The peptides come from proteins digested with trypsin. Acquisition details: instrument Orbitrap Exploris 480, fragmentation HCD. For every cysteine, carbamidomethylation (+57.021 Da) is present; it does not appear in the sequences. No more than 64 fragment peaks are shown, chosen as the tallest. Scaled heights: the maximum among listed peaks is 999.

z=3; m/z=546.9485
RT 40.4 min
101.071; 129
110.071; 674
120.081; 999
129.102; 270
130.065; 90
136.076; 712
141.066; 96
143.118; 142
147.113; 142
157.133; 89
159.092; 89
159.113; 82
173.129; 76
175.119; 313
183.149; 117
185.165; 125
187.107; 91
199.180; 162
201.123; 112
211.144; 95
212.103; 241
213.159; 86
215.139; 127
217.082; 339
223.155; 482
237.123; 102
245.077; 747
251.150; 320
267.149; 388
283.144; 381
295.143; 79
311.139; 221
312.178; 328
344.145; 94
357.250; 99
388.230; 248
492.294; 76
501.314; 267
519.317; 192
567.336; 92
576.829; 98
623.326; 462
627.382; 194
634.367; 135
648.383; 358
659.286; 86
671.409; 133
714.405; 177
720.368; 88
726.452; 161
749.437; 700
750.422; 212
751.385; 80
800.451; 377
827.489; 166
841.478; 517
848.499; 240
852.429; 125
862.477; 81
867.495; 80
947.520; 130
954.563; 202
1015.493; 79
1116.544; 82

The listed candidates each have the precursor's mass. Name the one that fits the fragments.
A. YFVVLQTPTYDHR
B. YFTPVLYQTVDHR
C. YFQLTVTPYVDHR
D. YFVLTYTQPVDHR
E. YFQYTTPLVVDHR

D (YFVLTYTQPVDHR). Number of matched b and y ions: 4 for A, 3 for B, 3 for C, 8 for D and 3 for E.

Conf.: 99%
Assigned peaks:
175.119 → y1
312.178 → y2
623.326 → y5
751.385 → y6
852.429 → y7
1015.493 → y8
1116.544 → y9
311.139 → b2
283.144 → a2
101.071 → imm Q
110.071 → imm H
120.081 → imm F
136.076 → imm Y
Probably mixed in: FFETVNPLK (2+), giving y1 147.113, b2 295.143, y3 357.250, y6 671.409, y7 800.451, y8 947.520